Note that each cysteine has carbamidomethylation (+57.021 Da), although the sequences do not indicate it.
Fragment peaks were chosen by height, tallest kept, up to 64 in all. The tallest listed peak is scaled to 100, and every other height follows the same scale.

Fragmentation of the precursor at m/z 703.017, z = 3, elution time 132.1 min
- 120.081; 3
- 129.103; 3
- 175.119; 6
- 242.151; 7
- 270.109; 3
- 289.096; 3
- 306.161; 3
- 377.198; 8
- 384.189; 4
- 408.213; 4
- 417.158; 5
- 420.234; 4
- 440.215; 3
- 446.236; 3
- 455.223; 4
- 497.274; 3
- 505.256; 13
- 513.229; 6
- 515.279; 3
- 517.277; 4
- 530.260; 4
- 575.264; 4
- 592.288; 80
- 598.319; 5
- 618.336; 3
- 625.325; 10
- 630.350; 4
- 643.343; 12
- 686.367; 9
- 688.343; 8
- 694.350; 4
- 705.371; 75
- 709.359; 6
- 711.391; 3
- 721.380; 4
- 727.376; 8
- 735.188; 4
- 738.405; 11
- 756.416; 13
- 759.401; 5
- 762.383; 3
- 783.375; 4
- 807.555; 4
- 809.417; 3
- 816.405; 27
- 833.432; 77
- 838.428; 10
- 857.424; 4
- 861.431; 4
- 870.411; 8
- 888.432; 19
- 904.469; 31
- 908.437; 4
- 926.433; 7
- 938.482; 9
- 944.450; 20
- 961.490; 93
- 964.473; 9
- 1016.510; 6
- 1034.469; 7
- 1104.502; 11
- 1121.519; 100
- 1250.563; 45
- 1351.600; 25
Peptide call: IQSGSLGLTECGAQLSQAMR [98%]
Modified residues: only the fixed ones
Elemental formula: C85H147N27O31S2
Calculated mass: 2106.0198 Da
Share of listed intensity explained: 72%
Bond coverage: 14 of 19
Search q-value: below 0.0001
Residues whose order the peaks leave open: I1-Q2, S3-G7
Peak assignments: 1121.519 y10, 961.490 y9, 592.288 y5, 833.432 y7, 705.371 y6, 1250.563 y11, 904.469 y8, 816.405 y7-NH3, 1351.600 y12, 505.256 y4, 643.343 b7, 1104.502 y10-NH3, 377.198 y3, 688.343 y6-NH3, 242.151 b2, 175.119 y1, 417.158 CGAQ internal, 408.213 y7-H2O++, 575.264 y5-NH3, 455.223 b5-H2O, 306.161 y2, 289.096 CGA internal

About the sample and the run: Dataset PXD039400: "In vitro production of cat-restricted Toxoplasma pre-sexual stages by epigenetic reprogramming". The study covers Homo sapiens and Toxoplasma gondii RH. Sample conditions: strain: RH AP2XII-1 mAID / AP2XI-2 mAID; material: infected human foreskin fibroblast cells; genotype: AP2XII-1 and AP2XI-2 conditional double knockdown (auxin-inducible degron); treatment: indole-3-acetic acid (AP2 depletion); time: 48 h; medium: DMEM with 10% fetal bovine serum. Digestion protease: trypsin. For these measurements the instrument was Q Exactive HF.